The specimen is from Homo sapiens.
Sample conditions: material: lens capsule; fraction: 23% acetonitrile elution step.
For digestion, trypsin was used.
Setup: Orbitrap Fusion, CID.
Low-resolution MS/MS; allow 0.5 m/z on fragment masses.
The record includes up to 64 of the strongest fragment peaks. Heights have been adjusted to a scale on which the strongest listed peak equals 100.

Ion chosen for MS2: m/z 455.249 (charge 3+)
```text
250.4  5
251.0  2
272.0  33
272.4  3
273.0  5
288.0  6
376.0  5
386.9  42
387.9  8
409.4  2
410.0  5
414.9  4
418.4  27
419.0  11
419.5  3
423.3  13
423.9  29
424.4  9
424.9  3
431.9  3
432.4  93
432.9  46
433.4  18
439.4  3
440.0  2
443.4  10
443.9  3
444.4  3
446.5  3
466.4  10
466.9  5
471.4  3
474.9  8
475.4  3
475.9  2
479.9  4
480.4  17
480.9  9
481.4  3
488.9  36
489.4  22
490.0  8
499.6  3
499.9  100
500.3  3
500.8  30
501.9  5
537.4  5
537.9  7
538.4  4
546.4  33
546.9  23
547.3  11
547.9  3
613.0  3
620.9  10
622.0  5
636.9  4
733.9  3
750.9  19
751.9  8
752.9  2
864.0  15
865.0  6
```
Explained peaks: 432.9 (y7²⁺), 386.9 (b4²⁺), 480.9 (y8-H2O²⁺), 471.4 (a2)
Proposed peptide: [TMT6plex]-RLLC[Carbamidomethyl]ESSNR [good, 85%]
Modified residues: a TMT 6/10/11-plex tag on the N-terminus and carbamidomethylation on C4
Formula: C52[13C]4H99N18[15N]O18S
Calculated monoisotopic mass: 1362.7241 Da
Backbone bonds with an ion: 2 of 8
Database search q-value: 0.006
From protein: Alsin (ALS2, Q96Q42)
Protein positions: 913-921
Residues the ladder does not order: R1-L2, L3-C4, E5-R9